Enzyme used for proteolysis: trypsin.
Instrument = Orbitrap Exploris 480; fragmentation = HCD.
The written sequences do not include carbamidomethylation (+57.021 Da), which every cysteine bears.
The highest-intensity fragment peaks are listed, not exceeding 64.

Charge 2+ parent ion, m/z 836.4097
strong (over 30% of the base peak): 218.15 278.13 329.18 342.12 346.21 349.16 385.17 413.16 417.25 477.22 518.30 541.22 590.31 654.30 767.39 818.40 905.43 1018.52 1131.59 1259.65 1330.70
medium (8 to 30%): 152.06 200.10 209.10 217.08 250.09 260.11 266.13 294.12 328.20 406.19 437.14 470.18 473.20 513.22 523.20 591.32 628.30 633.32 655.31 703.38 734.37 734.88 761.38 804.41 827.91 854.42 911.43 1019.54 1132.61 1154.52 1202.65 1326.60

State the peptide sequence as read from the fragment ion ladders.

Converting the precursor at m/z 836.4097 (2+) to neutral mass gives 1670.805 Da.

Stepping through the y ions from the C-terminus, beginning from water plus a proton (19.018):
y2 218.15: +199.13 = a gap that could be A + K
y3 346.21: +128.06 = Q
y4 417.25: +71.04 = A
y5 518.30: +101.05 = T
y6 633.32: +115.02 = D
y? 761.38: +128.06 = a gap that could be Q, or A + G
y? 818.40: +57.02 = G
y? 905.43: +87.03 = S
y? 1018.52: +113.09 = L/I
y? 1131.59: +113.07 = L/I
y? 1259.65: +128.06 = a gap that could be Q, or A + G
y? 1330.70: +71.05 = A
Mass difference, last y ion to MH+: 341.11 = an unread stretch

The b ions, taken from the N-terminus, build up from a proton (1.007):
b? 342.12: +341.11 = an unread stretch
b? 413.16: +71.04 = A
b? 470.18: +57.02 = G
b? 541.22: +71.04 = A
b? 654.30: +113.08 = L/I
b? 767.39: +113.09 = L/I
b? 854.42: +87.03 = S
b? 911.43: +57.01 = G
b? 1154.52: +243.09 = a gap that could be D + Q, or E + N, or G + W
b? 1326.60: +172.08 = a gap that could be A + T
From the last b ion to the whole peptide (MH+, less water): 327.20 = an unread stretch

These singly charged ions give only part of the sequence: {341.11}AGALLSG{128.06}DTAQ{199.13}. I and L are not distinguished.

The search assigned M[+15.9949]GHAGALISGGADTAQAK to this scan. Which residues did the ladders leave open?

M[+15.9949]GH weighs 341.116, for the gap of 341.11.
GA weighs 128.059, for the gap of 128.06.
AK weighs 199.132, for the gap of 199.13.
Whole peptide: calculated 1670.805 Da, measured 1670.805.

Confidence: high, 98%
What each peak is:
- y(2), 218.15
- y(3), 346.21
- y(4), 417.25
- y(5), 518.30
- y(6), 633.32
- y(8), 761.38
- y(9), 818.40
- y(10), 905.43
- y(11), 1018.52
- y(12), 1131.59
- y(13), 1202.65
- y(14), 1259.65
- y(15), 1330.70
- y(16)++, 734.37
- b(3), 342.12
- b(4), 413.16
- b(5), 470.18
- b(6), 541.22
- b(7), 654.30
- b(8), 767.39
- b(9), 854.42
- b(10), 911.43
- b(13), 1154.52
- b(14)++, 628.30
- b(15), 1326.60
- y(3)-H2O, 328.20
- y(3)-NH3, 329.18
- b(3)-CH4SO, 278.13
- b(4)-CH4SO, 349.16
- b(6)-CH4SO, 477.22
- b(6)-H2O, 523.20
- b(7)-CH4SO, 590.31
- a(4), 385.17
- a(6), 513.22
- parent-CH4SO++, 804.41
- parent-NH3++, 827.91
- int(AQ), 200.10
- int(HA), 209.10
- int(DT), 217.08
- int(GHA), 266.13
- y(16)++ 13C, 734.88